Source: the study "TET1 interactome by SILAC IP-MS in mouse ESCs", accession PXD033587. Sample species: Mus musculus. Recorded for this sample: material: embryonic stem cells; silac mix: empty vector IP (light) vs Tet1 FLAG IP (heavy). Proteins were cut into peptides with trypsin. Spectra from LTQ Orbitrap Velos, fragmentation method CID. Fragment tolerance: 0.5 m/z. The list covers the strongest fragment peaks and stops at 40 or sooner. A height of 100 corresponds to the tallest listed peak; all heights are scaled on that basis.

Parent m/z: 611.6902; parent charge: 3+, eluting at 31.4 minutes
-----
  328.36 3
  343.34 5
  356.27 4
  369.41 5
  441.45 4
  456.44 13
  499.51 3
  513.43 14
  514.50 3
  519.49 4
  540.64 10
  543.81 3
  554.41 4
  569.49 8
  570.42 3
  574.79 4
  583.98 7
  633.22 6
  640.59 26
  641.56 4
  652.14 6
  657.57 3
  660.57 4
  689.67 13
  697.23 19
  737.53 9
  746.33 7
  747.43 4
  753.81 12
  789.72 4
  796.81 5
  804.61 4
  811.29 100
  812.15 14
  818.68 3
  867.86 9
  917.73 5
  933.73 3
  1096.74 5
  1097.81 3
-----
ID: VLDILLEHYPALITGR(+10.01), 0.99
Mods: a heavy SILAC label on R16 | Chemical formula: C79[13C]6H139N17[15N]4O23 | Backbone bonds with an ion: 12 of 15 | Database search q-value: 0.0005 | From protein: Testis-expressed protein 10 (Tex10, Q3URQ0)
Assigned peaks: 328.36 = b3; 343.34 = y3; 369.41 = y7++; 441.45 = b4; 456.44 = y4; 519.49 = y9++; 554.41 = b5; 569.49 = y5; 570.42 = y5 isotope; 583.98 = y10++; 633.22 = b11++; 640.59 = y6 or y11++; 689.67 = b12++; 697.23 = y12++; 737.53 = y7; 753.81 = y13++; 811.29 = y14++; 867.86 = y15++; 933.73 = b8; 1096.74 = b9; 1097.81 = b9 isotope